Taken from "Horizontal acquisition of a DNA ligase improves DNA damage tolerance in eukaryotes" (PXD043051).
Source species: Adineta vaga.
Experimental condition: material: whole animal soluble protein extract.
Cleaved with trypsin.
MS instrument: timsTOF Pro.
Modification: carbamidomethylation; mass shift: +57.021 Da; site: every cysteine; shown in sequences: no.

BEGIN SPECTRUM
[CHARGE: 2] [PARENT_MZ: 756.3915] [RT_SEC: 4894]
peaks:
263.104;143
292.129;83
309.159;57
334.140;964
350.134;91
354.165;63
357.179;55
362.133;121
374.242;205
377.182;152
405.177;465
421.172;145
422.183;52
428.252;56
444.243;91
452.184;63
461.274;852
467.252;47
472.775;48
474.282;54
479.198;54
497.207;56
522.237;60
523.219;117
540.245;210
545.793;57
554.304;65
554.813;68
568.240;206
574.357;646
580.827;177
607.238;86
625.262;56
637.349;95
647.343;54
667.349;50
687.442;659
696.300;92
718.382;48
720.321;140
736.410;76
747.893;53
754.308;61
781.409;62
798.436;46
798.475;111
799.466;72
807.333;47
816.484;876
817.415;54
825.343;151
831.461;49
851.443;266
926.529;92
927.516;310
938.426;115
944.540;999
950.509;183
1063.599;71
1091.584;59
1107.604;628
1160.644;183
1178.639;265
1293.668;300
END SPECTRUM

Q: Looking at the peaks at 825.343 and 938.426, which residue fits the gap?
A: It works out to 113.083, which fits leucine or isoleucine (L/I) (residue mass 113.084).

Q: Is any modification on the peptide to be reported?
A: No, there is none to report.

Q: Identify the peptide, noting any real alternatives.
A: AYDAFQELLSNLK (prob. 99%)

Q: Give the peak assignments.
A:
y8	944.540
DAF internal	334.140
y7	816.484
y4	461.274
y6	687.442
y5	574.357
FQE internal	405.177
y8-NH3	927.516
a5	540.245
b5	568.240
y3	374.242
b7	825.343
b4	421.172
b8	938.426
y7-H2O	798.475
b6	696.300
y8-H2O	926.529
b3	350.134
y4-NH3	444.243
LLSN internal	428.252
YDAF internal	497.207
y8²⁺	472.775
b7-H2O	807.333

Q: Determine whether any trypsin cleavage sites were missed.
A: None were missed.

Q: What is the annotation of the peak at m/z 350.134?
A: m/z 350.134 is due to b3, that is, the first 3 residues (AYD), charge 1+.

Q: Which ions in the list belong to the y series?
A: y3, y4, y5, y6, y7 and y8.